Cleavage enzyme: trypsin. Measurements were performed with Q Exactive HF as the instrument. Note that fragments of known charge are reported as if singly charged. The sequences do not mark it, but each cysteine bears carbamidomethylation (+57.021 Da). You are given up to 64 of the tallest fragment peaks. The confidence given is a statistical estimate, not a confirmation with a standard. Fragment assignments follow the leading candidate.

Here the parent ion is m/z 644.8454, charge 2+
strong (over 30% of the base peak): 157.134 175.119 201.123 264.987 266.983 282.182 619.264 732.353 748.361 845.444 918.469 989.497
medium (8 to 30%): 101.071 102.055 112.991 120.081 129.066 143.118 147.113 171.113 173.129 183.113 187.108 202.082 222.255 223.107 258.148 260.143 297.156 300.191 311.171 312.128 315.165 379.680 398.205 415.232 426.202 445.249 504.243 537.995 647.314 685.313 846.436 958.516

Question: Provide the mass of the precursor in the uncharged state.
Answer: Taking the proton mass 1.00728 off the m/z and then multiplying by 2 gives 1287.676 Da.

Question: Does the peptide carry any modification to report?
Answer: No.

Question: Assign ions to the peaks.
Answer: 175.12 y1+; 445.25 y4+; 647.31 y6+; 748.36 y7+; 918.47 y9+; 989.50 y10+; 201.12 b2+; 300.19 b3+; 183.11 b2-H2O+; 282.18 b3-H2O+; 173.13 a2+; 101.07 int AG-CO; 129.07 int AG; 143.12 int VA-CO; 171.11 int VA; 187.11 int SV; 315.17 int SVAG

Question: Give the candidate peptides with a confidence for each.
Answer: ISVAGITSDNVGR
How sure: firm
Next best: none

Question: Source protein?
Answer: Aspartate aminotransferase (BJF96_g1275, A0AA45APW3), residues 411 to 423 (not unique: other genes encoding it, 1).

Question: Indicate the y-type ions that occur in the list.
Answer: y1, y4, y6, y7, y9 and y10.